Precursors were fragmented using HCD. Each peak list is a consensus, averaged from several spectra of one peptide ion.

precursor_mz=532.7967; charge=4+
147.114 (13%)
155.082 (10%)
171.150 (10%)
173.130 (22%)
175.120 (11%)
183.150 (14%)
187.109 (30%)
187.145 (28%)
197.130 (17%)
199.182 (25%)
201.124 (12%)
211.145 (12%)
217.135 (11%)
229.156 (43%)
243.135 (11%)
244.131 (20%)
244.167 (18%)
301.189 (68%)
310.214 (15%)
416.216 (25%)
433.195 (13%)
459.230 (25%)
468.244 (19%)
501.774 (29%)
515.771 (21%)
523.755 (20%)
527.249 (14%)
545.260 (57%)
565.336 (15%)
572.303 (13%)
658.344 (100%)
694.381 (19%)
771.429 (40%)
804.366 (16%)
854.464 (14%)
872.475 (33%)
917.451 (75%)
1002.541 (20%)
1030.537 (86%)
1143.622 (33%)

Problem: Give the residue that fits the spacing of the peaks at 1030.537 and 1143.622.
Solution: Observed difference: 113.085. Matching residue: leucine or isoleucine (L/I). Residue mass: 113.084.

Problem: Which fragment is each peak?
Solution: y1 = 147.11; int. GP = 155.08; int. IE = 243.14; y2 = 244.17; y3 = 301.19; y4 = 416.22; b8²⁺ = 459.23; b9²⁺ = 515.77; y5-H2O = 527.25; y5 = 545.26; y6 = 658.34; y7 = 771.43; y8-H2O = 854.46; y8 = 872.48; b8 = 917.45; a9 = 1002.54; b9 = 1030.54; b10 = 1143.62

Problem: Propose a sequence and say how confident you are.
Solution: {"IQDRFAEGILLTLIEDGPK": 0.99}

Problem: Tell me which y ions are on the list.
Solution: y1, y2, y3, y4, y5, y6, y7 and y8.

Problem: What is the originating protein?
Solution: NADPH-dependent aldehyde reductase YqhD (yqhD, Q46856), residues 212 to 230.

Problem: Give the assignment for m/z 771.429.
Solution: m/z 771.429 is y7: the last 7 residues (LIEDGPK), charge 1+.